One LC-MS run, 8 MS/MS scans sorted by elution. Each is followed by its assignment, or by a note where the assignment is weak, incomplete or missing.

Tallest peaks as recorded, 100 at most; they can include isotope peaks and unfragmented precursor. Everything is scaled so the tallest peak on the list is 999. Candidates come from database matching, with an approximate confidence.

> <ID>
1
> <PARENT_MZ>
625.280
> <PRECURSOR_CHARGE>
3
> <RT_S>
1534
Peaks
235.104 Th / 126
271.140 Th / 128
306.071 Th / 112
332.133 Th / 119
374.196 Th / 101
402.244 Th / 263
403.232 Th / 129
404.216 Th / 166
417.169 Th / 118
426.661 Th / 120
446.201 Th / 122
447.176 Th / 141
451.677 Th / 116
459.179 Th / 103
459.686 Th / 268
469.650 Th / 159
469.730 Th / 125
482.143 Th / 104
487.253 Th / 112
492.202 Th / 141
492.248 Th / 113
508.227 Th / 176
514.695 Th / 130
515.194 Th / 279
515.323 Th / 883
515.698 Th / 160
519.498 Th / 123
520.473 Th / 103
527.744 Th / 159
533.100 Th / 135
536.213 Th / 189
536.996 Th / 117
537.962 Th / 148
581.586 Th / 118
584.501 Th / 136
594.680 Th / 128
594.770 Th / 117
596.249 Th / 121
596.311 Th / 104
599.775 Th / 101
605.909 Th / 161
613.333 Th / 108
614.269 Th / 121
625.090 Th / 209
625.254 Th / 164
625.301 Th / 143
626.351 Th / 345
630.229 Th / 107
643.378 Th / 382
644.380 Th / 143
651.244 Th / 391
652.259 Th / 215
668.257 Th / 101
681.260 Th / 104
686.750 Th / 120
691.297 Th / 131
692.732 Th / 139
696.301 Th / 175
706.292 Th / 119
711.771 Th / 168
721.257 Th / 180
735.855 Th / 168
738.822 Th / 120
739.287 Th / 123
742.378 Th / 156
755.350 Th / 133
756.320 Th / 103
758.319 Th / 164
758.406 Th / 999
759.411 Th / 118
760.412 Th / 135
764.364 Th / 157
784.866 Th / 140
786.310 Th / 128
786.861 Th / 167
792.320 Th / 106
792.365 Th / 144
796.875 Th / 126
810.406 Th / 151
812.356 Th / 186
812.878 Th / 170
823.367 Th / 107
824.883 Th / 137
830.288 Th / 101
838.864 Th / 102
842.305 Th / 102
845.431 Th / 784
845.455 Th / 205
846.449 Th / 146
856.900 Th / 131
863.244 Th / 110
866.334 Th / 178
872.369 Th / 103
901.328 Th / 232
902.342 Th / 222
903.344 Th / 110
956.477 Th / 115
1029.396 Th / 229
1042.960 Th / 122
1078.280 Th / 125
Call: YSPHDWDQSN[+0.9840]QLQVR (0.98)
Molecular formula: C81H116N24O28 | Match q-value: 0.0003
Peak identities:
402.24  y3
459.18  int. QSN[+0.9840]Q
487.25  y8²⁺
515.19  b8²⁺
515.32  y4
515.70  b8²⁺ iso1
643.38  y5
644.38  y5 iso1
651.24  int. PHDWD
758.32  a6
758.41  y6
759.41  y6 iso1
786.31  b6
792.32  b13-NH3²⁺
812.36  y13²⁺
845.43  y7
901.33  b7
956.48  y8-NH3
1029.40  b8

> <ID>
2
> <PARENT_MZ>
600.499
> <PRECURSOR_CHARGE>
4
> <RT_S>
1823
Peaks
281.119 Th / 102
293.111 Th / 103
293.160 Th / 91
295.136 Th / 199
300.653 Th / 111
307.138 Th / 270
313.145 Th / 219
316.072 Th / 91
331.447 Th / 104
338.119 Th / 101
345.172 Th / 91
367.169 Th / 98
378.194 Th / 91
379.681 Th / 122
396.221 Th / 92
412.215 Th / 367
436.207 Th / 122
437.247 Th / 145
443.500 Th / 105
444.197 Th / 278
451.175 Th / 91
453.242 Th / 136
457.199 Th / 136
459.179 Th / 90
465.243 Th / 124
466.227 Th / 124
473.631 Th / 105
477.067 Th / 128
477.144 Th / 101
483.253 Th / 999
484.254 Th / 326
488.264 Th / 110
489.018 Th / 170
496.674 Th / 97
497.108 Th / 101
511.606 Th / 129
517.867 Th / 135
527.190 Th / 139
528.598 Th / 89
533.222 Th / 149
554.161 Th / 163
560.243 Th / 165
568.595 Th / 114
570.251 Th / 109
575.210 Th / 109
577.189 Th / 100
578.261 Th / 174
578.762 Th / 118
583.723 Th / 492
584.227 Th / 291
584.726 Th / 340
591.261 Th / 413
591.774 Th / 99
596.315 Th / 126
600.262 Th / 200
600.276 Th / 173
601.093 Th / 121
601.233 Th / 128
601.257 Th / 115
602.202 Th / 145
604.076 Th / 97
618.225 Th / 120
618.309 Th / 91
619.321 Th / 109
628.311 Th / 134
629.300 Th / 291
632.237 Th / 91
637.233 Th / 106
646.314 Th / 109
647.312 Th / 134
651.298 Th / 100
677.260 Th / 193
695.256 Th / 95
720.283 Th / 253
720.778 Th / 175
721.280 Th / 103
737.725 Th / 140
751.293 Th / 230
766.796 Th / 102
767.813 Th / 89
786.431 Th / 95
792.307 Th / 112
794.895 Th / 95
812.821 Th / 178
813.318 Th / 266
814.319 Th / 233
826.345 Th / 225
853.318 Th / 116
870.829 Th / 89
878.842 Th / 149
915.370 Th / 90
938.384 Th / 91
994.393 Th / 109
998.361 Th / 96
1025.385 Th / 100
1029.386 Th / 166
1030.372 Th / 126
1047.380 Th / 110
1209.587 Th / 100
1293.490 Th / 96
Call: GS[-18.0106]SVVAYEGQSWHDYC[+57.0215]FHC[+57.0215]K (0.45) / GSS[-18.0106]VVAYEGQSWHDYC[+57.0215]FHC[+57.0215]K (0.45)
The doubt is over which residue is modified.
Peak identities for the first candidate:
295.14  b4-H2O
307.14  y2
313.15  b4
412.22  b5
444.20  y3
465.24  b6-H2O
483.25  b6
484.25  b6 iso1
575.21  y8-NH3²⁺
583.72  y8²⁺
584.23  y8²⁺ iso1
584.73  y8²⁺ iso2
591.26  y4
628.31  b7-H2O
646.31  b7
720.28  y10²⁺
720.78  y10²⁺ iso1
721.28  y10²⁺ iso2
751.29  y5
812.82  y12²⁺
813.32  y12²⁺ iso1
994.39  y15²⁺
1029.39  y7

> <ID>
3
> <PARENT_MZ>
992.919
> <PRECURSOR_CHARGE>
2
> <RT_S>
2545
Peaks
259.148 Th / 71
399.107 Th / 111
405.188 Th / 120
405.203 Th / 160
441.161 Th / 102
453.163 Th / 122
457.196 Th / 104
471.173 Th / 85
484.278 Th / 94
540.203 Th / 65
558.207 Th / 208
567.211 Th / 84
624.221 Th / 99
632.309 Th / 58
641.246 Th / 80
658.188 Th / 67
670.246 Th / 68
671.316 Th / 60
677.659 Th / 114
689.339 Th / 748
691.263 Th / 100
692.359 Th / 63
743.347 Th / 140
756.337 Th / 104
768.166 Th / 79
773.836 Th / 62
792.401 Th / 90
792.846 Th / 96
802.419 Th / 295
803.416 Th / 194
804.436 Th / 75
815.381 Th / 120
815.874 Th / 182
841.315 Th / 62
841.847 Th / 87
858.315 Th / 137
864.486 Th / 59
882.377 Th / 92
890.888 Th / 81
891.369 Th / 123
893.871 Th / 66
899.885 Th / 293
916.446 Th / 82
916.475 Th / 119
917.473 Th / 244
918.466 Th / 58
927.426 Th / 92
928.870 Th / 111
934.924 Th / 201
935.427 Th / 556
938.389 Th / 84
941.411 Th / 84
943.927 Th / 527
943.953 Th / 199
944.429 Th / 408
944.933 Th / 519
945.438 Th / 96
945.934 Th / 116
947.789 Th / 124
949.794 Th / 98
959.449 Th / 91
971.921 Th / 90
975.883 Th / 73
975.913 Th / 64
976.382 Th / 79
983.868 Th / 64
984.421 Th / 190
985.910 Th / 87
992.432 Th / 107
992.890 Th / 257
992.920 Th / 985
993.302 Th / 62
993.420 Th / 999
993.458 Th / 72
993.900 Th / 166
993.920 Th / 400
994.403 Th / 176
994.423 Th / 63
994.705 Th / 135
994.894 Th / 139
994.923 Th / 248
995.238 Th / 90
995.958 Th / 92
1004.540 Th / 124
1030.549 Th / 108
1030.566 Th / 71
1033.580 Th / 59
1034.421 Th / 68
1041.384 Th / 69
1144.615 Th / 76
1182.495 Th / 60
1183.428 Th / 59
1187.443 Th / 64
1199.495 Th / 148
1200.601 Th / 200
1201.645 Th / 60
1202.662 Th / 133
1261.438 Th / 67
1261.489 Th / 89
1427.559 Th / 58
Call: DAAGSSS[+79.9663]EGNLNLGNLEEK (0.60) / DAAGSS[+79.9663]SEGNLNLGNLEEK (0.20) / DAAGS[+79.9663]SSEGNLNLGNLEEK (0.15)
The doubt is over which residue is modified.
Peak identities for the first candidate:
405.20  y3
471.17  b6-H2O
558.21  b7-H3PO4
632.31  y5
671.32  y6-H2O
689.34  y6
743.35  y14-H3PO4²⁺
802.42  y7
803.42  y7 iso1
815.38  y16-H3PO4²⁺
858.32  b10-H3PO4
890.89  y17-H2O²⁺
891.37  y17-NH3²⁺
899.89  y17²⁺
916.48  y8
935.43  y18²⁺
943.93  parent-H3PO4²⁺
944.43  parent-H3PO4²⁺ iso1
944.93  parent-H3PO4²⁺ iso2
945.44  parent-H3PO4²⁺ iso3
984.42  parent-NH3²⁺
992.92  parent²⁺
993.42  parent²⁺ iso1
993.92  parent²⁺ iso2
994.42  parent²⁺ iso3
1183.43  b12
1200.60  y11

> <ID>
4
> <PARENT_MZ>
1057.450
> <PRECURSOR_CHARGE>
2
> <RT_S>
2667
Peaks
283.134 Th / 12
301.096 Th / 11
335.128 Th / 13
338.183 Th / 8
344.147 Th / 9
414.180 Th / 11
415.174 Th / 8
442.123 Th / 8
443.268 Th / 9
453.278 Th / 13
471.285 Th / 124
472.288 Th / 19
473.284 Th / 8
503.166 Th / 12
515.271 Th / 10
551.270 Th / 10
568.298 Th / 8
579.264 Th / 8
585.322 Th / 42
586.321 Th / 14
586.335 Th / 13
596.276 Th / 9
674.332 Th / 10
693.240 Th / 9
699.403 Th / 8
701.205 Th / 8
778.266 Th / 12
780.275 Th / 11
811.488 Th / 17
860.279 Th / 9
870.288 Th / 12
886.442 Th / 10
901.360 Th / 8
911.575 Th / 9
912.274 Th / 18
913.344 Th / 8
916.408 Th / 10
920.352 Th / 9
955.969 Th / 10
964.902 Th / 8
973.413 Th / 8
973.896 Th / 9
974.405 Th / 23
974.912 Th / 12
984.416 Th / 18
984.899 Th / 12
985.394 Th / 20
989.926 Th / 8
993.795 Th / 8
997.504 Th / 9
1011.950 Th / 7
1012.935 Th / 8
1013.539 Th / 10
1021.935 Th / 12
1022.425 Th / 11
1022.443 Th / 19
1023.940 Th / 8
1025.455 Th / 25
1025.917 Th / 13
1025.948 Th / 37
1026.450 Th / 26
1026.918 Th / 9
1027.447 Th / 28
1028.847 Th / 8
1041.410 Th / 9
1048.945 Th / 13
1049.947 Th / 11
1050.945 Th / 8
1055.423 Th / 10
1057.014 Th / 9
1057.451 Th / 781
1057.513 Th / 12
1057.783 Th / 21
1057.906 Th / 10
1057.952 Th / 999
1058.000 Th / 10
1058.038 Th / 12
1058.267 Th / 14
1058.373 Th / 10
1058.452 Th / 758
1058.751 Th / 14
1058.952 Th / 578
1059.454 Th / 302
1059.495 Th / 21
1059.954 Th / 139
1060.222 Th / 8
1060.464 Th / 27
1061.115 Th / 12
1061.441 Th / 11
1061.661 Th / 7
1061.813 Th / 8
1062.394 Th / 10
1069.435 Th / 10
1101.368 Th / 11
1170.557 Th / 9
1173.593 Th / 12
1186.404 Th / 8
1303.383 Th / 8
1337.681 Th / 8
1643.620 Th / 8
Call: APNMC[+57.0215]GM[+15.9949]YC[+57.0215]SDLLNPNLK (0.95)
Molecular formula: C87H140N24O29S4 | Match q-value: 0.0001 | Cleavage: one end was not made by the enzyme
Peak identities:
283.13  b3
414.18  b4
453.28  y4-H2O
471.29  y4
472.29  y4 iso1
568.30  y5-NH3
585.32  y5
586.32  y5 iso1
778.27  b7
811.49  y7
916.41  y15²⁺
964.90  y16-NH3²⁺
973.41  y16²⁺
1012.94  y17-H2O²⁺
1021.94  y17²⁺
1022.44  y17²⁺ iso1
1025.46  parent-CH4SO²⁺
1025.95  parent-CH4SO²⁺ iso1
1026.45  parent-CH4SO²⁺ iso2
1048.95  parent-NH3²⁺
1101.37  b9
1173.59  y10
1643.62  b14

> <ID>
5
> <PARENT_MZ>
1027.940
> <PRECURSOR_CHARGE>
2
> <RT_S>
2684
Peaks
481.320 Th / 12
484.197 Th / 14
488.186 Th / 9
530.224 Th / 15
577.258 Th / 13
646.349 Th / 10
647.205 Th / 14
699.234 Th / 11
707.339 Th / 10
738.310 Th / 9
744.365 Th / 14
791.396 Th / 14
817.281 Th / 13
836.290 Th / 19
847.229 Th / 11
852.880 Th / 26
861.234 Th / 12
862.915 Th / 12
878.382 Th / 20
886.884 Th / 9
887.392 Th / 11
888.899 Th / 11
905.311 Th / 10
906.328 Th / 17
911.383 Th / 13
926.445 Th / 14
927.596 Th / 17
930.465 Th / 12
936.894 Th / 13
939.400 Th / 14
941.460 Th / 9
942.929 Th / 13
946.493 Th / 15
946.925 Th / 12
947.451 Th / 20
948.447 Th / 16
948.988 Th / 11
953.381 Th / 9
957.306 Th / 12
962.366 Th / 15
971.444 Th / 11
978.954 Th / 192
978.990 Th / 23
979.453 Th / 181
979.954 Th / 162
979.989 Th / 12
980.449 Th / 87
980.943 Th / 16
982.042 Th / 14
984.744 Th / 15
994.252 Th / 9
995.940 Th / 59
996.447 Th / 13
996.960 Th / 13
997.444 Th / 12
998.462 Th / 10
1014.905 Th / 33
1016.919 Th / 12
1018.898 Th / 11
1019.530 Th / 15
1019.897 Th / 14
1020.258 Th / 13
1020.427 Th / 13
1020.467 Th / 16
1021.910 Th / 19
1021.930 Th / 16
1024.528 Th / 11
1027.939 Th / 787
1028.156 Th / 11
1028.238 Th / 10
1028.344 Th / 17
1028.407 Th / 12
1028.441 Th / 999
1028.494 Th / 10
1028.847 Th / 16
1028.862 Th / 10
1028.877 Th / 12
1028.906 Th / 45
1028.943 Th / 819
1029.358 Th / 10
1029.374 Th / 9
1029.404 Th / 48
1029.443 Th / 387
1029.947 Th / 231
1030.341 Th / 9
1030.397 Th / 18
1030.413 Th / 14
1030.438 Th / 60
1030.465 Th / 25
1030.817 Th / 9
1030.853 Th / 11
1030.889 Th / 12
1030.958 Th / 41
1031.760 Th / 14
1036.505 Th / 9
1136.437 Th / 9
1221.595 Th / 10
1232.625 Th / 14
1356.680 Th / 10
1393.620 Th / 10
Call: IAS[+79.9663]EM[+15.9949]AHEAVELTAAEMR (0.60) / other (0.40)
Peak identities:
530.22  b5-H3PO4
699.23  b6
738.31  b7-H3PO4
791.40  y7
836.29  b7
886.88  y16-H3PO4²⁺
887.39  y16-H3PO4²⁺ iso1
978.95  parent-H3PO4²⁺
979.45  parent-H3PO4²⁺ iso1
979.95  parent-H3PO4²⁺ iso2
980.45  parent-H3PO4²⁺ iso3
995.94  parent-CH4SO²⁺
996.45  parent-CH4SO²⁺ iso1
1027.94  parent²⁺

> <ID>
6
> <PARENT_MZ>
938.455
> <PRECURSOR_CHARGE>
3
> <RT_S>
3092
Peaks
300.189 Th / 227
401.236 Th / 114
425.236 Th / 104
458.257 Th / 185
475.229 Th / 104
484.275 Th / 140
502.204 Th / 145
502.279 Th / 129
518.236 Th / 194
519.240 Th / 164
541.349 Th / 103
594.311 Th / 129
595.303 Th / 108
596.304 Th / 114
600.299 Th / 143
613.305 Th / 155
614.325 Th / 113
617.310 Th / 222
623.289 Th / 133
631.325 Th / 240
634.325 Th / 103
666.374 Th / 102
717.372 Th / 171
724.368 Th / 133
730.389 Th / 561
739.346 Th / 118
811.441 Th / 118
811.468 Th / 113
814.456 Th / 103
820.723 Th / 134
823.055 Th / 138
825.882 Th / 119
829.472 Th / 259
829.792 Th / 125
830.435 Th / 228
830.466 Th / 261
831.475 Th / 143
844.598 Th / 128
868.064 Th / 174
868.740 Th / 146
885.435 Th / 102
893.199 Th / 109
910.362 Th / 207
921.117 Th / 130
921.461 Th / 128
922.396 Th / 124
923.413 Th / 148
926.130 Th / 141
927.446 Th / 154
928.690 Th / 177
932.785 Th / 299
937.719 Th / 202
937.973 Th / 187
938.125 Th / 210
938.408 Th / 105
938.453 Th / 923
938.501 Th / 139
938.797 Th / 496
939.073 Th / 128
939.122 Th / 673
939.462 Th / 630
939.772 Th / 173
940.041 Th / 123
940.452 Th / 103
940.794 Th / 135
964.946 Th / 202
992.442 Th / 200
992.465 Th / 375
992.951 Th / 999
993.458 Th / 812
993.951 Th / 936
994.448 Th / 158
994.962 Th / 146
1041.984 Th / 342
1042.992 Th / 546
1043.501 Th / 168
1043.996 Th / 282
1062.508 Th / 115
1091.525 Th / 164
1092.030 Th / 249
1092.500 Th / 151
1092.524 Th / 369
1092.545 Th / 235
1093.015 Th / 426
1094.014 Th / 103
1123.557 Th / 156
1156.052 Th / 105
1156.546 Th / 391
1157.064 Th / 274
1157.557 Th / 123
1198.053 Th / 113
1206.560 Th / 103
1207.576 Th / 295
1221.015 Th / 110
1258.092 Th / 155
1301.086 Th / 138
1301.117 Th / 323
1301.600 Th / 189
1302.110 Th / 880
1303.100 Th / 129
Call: IVSTTEVVPALDDLN[+0.9840]SHVTC[+57.0215]SVYHR (0.60) / IVSTTEVVPALDDLNSHVTC[+57.0215]SVYHR picked at isotope +1 (0.25) / other (0.15)
A deamidated peptide is hard to tell from a heavier isotope of the unmodified one.
Peak identities for the first candidate:
300.19  b3
401.24  b4
425.24  int. EVVP
475.23  y3
484.28  b5-H2O
502.28  b5
613.31  b6-H2O
623.29  y10²⁺
631.33  b6
730.39  b7
811.44  b8-H2O
829.47  b8
922.40  y7
932.79  parent-NH3³⁺
938.45  parent³⁺
992.95  y17²⁺
993.46  y17²⁺ iso1
993.95  y17²⁺ iso2
994.45  y17²⁺ iso3
1092.03  y19²⁺
1092.52  y19²⁺ iso1
1156.55  y20²⁺
1198.05  y21-H2O²⁺
1301.12  y23²⁺

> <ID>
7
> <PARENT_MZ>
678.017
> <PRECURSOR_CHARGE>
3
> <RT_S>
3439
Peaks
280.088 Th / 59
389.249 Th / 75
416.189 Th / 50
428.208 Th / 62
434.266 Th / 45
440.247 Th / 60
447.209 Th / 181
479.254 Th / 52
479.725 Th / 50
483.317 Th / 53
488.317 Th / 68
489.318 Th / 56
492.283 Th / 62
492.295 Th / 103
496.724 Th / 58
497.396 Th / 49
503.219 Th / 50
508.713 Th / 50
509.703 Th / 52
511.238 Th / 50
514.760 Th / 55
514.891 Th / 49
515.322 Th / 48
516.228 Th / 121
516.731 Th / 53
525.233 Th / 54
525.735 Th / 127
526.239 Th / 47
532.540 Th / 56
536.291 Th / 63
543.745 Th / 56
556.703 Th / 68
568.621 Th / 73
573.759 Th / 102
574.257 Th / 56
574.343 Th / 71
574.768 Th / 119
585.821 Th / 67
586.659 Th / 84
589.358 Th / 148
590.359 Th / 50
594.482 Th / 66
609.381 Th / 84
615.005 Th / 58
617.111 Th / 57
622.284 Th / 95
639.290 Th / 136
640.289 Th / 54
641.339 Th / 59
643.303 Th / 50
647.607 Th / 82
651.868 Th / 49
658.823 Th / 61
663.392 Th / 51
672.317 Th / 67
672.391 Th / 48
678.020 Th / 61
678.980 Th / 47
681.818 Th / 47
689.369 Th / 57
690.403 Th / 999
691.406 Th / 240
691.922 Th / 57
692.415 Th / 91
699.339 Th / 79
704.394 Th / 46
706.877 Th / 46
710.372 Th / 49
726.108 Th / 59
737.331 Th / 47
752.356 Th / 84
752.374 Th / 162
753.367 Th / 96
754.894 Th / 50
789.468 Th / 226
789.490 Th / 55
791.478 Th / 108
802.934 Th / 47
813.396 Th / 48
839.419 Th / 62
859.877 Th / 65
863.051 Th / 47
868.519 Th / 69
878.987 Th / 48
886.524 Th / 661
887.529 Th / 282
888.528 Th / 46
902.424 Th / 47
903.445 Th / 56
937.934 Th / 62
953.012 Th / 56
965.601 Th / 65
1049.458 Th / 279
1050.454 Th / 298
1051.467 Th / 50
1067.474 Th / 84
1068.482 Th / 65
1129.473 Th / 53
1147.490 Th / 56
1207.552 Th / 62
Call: C[+57.0215]DLHLLEE[-18.0106]GPPVTTVLTR (0.50) / C[+57.0215]DLHLLE[-18.0106]EGPPVTTVLTR (0.40)
The doubt is over which residue is modified.
Peak identities for the first candidate:
389.25  y3
479.25  int. DLHL
488.32  y4
492.30  y9²⁺
496.72  b8²⁺
516.23  b9-H2O²⁺
516.73  b9-H2O²⁺ iso1
525.23  b9²⁺
573.76  b10²⁺
574.26  b10²⁺ iso1
589.36  y5
590.36  y5 iso1
622.28  b11²⁺
639.29  b5
640.29  b5 iso1
672.39  y6-H2O
678.02  parent³⁺
690.40  y6
691.41  y6 iso1
692.42  y6 iso2
752.37  b6
789.49  y7
813.40  b15-H2O²⁺
868.52  y8-H2O
878.99  y16²⁺
886.52  y8
887.53  y8 iso1
888.53  y8 iso2
1049.46  b9
1050.45  b9 iso1
1051.47  b9 iso2

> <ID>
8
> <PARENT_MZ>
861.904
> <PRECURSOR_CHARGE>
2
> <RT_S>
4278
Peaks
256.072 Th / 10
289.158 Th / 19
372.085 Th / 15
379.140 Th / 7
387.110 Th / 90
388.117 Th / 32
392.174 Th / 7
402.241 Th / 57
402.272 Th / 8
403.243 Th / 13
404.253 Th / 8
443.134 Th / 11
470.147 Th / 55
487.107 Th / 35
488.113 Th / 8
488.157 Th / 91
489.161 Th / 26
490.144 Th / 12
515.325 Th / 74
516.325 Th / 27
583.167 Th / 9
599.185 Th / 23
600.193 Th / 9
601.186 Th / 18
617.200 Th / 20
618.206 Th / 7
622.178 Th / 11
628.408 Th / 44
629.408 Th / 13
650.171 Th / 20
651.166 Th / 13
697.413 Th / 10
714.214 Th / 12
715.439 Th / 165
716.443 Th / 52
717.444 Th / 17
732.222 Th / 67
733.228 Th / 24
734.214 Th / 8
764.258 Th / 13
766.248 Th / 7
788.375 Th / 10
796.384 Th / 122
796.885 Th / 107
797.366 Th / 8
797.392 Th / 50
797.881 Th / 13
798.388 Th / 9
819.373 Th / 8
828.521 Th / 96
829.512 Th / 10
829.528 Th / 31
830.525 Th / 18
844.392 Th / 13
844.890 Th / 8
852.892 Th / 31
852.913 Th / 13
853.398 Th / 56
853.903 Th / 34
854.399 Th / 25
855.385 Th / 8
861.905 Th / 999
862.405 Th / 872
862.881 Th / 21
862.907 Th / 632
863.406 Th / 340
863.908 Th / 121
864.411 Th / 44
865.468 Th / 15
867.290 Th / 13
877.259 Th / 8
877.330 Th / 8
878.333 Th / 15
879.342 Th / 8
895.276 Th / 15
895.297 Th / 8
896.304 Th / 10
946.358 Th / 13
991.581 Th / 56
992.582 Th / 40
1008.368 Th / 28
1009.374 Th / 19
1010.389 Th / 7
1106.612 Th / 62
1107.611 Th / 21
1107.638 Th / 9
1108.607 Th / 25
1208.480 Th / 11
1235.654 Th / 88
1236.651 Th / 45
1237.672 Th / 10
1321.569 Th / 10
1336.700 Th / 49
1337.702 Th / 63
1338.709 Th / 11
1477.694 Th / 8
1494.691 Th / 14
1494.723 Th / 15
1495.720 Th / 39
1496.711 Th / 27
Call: unidentified

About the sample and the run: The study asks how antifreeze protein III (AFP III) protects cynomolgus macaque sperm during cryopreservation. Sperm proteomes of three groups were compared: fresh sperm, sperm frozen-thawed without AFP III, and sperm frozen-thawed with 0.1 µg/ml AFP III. Sample conditions: organism: Macaca fascicularis; material: sperm. The proteins underwent trypsin digestion. Spectra were acquired on timsTOF Pro.